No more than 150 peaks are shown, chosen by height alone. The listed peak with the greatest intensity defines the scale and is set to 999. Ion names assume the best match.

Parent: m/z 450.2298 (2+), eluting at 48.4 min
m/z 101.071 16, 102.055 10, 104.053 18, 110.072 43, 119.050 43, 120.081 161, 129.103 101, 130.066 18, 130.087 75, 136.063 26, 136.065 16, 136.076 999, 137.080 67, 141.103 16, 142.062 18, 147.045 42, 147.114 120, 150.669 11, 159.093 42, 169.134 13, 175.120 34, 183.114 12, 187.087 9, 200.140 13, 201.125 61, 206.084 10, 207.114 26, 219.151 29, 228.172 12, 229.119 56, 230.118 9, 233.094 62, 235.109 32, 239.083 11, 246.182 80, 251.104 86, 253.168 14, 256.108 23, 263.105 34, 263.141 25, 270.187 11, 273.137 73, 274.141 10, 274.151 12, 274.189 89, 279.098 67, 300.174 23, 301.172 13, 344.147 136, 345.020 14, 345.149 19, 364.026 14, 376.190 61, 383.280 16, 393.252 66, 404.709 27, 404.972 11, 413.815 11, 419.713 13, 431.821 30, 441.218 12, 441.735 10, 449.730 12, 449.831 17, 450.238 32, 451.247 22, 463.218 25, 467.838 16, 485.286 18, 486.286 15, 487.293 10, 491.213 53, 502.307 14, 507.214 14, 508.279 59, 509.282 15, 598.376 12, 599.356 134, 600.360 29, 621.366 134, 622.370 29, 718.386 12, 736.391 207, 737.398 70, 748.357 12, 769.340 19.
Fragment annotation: 120.081 imm. F, 129.103 y1-H2O, 130.087 y1-NH3, 136.076 imm. Y, 137.080 imm. Y 13C, 147.114 y1, 201.125 DL-CO internal, 228.172 y2-H2O, 229.119 DL internal, 235.109 N[Deamidated]F-CO internal, 246.182 y2, 251.104 a2, 263.105 N[Deamidated]F internal, 279.098 b2, 344.147 DLN[Deamidated] internal, 345.149 DLN[Deamidated] internal 13C, 376.190 LN[Deamidated]F internal, 393.252 y3, 491.213 DLN[Deamidated]F internal, 507.214 b4, 508.279 y4, 509.282 y4 13C, 621.366 y5, 622.370 y5 13C, 718.386 y6-H2O, 736.391 y6, 737.398 y6 13C
Putative peptide: YDLN[Deamidated]FVK (99%)
Mods: deamidation on N4
Elemental formula: C43H62N8O13
Theoretical neutral mass: 898.4436 Da
Precursor error: +1.6 ppm
Share of listed intensity explained: 67%
Backbone bonds with an ion: 6 of 6
Protein match: Succinate--CoA ligase [ADP-forming] subunit beta, mitochondrial (LSC2, P53312)
Protein's organism: Saccharomyces cerevisiae
Precursor neutral mass: 898.445 Da
Residues whose order the peaks leave open: none

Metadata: This sample is of Saccharomyces cerevisiae origin. Conditions of this sample: material: mitochondria; genotype: fmp40 deletion; method: Orbitrap Exploris 480, DDA positive mode. Digestion of the proteins employed trypsin. Fragment ions were generated by HCD.